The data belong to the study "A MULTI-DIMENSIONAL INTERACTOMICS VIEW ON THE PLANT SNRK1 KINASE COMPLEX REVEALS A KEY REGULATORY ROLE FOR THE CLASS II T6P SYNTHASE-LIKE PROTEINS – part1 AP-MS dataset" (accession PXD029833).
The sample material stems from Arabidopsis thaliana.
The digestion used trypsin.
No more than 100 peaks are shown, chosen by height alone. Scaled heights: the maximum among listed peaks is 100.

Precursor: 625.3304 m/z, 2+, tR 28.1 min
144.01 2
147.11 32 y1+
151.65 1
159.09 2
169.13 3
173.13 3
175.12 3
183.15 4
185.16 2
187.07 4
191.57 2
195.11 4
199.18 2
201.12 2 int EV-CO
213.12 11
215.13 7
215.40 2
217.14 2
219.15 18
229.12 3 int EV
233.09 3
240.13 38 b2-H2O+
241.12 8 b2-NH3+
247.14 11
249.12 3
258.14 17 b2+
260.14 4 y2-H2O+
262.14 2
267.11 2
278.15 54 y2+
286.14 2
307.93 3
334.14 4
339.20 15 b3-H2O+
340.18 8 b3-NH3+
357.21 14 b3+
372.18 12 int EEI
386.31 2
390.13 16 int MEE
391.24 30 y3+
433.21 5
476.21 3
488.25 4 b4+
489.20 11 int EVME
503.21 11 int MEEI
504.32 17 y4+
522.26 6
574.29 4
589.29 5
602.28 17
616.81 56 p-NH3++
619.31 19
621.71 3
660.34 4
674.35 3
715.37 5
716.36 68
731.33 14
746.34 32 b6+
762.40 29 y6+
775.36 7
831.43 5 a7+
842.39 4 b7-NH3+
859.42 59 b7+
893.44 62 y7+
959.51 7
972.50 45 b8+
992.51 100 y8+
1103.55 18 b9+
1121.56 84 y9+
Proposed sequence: KEVMEEIIMK
Certainty: 0.99
Other candidates: nothing close
Formula: C54H96N12O17S2; Mass error: +0.4 ppm; Explained intensity: 74%; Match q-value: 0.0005; Residues the ladder does not order: none